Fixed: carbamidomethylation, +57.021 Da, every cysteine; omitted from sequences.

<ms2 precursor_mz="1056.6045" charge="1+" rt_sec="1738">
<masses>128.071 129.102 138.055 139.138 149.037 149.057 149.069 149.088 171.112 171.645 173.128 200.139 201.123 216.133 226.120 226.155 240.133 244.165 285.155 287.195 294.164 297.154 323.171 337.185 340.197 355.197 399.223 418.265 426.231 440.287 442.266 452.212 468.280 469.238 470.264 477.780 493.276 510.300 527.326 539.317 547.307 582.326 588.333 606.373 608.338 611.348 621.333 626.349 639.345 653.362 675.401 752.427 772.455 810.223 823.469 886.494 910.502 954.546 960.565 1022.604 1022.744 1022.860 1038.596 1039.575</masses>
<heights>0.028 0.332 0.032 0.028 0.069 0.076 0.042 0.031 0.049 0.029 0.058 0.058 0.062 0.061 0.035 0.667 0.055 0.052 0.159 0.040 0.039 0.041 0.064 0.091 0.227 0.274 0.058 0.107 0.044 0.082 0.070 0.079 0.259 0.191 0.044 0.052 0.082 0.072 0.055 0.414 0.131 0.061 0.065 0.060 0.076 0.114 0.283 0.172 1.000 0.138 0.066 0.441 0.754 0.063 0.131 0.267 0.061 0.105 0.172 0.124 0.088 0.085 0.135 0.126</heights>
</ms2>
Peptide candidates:
1) AVNPKEIASK (confident)
Elemental formula: C46H81N13O15; Intensity explained: 75%; Backbone bonds with an ion: 8 of 9; From protein: Structural maintenance of chromosomes protein 4 (SMC4, Q9NTJ3); Stretches of unproven order: A1-V2
Peak annotations:
* 418.265 = y4
* 547.307 = y5
* 675.401 = y6
* 772.455 = y7
* 886.494 = y8
* 171.112 = b2
* 285.155 = b3
* 510.300 = b5
* 639.345 = b6
* 752.427 = b7
* 823.469 = b8
* 910.502 = b9
* 129.102 = y1-H2O
* 216.133 = y2-H2O
* 493.276 = b5-NH3
* 621.333 = b6-H2O
* 611.348 = a6
* 1038.596 = p-H2O
* 1039.575 = p-NH3
* 226.155 = PK internal
* 337.185 = PKE-H2O internal
* 340.197 = NPK internal
* 355.197 = PKE internal
* 442.266 = KEIA internal
* 468.280 = PKEI internal
* 469.238 = NPKE internal
* 539.317 = PKEIA internal
* 626.349 = PKEIAS internal

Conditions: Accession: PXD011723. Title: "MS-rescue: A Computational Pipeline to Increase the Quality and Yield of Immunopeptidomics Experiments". Organism: Homo sapiens. A protease was not used on the sample before the peptides were measured. The experiment used Orbitrap Fusion Lumos as its mass spectrometer.